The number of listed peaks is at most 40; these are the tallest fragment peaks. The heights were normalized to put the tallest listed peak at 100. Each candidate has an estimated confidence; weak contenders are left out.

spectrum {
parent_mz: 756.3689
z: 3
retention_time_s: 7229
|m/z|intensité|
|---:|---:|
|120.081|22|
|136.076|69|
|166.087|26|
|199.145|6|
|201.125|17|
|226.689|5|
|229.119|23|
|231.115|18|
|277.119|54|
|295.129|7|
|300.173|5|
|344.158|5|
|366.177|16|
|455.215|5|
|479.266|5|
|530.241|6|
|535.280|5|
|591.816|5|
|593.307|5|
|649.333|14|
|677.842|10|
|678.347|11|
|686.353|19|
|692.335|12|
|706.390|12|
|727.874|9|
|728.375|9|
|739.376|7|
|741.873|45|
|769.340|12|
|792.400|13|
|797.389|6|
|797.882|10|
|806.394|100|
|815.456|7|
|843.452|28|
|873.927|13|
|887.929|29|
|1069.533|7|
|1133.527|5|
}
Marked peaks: 166.09 = y1 +F, 295.13 = y2 +E, 229.12 = b2 +VE, 366.18 = b3 +H, 479.27 = b4 +I, 593.31 = b5 +N, 706.39 = b6 +L, 843.45 = b7 +H, 1069.53 = b9 +PE, 535.28 = b9++, 591.82 = b10++ +L, 649.33 = b11++ +D, 677.84 = b12++ +G, 741.87 = b13++ +Q, 806.39 = b14++ +E, 887.93 = b15++ +Y, 277.12 = y2-H2O, 797.39 = b14-H2O++, 797.88 = b14-NH3++, 201.13 = a2, 815.46 = a7, 199.15 = int(VV), 455.22 = int(PELD), 120.08 = imm. F, 136.08 = imm. Y, 678.35 = b12++ M+1
Peptide: VEHINLHPELDGQEYVVEF (almost certain)
Mods: none; Calculated monoisotopic mass: 2266.0906 Da; Mass error: -2.5 ppm; Intensity explained: 80%; Bonds covered: 15 of 18; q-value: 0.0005; Protein: DNA topoisomerase 1 (TOP1, P11387); Neutral mass: 2266.085 Da; Termini: one end was not made by the enzyme

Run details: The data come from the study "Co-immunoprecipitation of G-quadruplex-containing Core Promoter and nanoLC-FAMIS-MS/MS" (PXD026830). Organism(s): Homo sapiens. Recorded for this sample: strain: HEK293T; material: nuclear extract; extract: pull-down with biotinylated G4-containing core promoter DNA; treatment: vehicle (DMSO). Protease for the digest: trypsin. Fragment spectra were generated by HCD and measured on Orbitrap Exploris 480.